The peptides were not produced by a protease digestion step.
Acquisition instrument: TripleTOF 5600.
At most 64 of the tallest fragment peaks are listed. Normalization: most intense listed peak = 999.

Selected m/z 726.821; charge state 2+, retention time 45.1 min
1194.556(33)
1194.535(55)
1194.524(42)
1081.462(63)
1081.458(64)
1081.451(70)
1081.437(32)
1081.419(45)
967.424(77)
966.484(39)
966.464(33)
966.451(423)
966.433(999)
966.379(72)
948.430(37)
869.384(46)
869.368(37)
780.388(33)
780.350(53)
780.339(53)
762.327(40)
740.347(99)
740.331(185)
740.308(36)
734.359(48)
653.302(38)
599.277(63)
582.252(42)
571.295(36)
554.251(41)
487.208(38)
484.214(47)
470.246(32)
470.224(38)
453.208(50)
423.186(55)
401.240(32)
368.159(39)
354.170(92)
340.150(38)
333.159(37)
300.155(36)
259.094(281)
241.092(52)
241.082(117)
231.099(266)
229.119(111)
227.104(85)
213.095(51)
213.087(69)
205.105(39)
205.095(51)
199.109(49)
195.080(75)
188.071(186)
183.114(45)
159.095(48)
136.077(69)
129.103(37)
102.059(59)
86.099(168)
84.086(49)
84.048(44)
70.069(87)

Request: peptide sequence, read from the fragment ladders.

Precursor m/z 726.821 at 2+ works out to 1451.627 Da neutral mass.

In the y series, reading runs from the C-terminus and begins at water plus a proton (19.018):
y1 205.095: +186.077 = W
y2 368.159: +163.064 = Y
y4 653.302: +285.143 = a gap that may be E + R, or V + W (this step gives no order)
y5 740.331: +87.029 = S
y6 869.384: +129.053 = E
y7 966.433: +97.049 = P
y8 1081.458: +115.025 = D
y9 1194.535: +113.077 = L/I
From the last y ion to the whole peptide (MH+): 258.10 = a gap consistent with E + E

Starting from a proton (1.007), the b series reads from the N-terminus:
b2 259.094: +258.087 = a gap consistent with E + E
b4 487.208: +228.114 = a gap that may be D + L/I, or E + V (this step gives no order)

These singly charged ions give only part of the sequence: <258.087>LDPES<285.143>YW. Any L could be I.

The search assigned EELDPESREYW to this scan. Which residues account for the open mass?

258.087 = EE (calculated 258.085)
285.143 = RE (calculated 285.144)
The peptide's calculated mass is 1451.620 Da.

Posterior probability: 0.99
Interpreted peaks:
- imm(L/I), 86.099
- imm(Y), 136.077
- PE-CO internal, 199.109
- y(1), 205.095
- DP internal, 213.087
- PE internal, 227.104
- LD internal, 229.119
- a(2), 231.099
- b(2)-H2O, 241.082
- b(2), 259.094
- b(3)-H2O, 354.170
- y(2), 368.159
- b(4), 487.208
- PESRE internal, 599.277
- y(4), 653.302
- y(5), 740.331
- y(6), 869.384
- y(7)-H2O, 948.430
- y(7), 966.433
- y(8), 1081.458
- y(9), 1194.535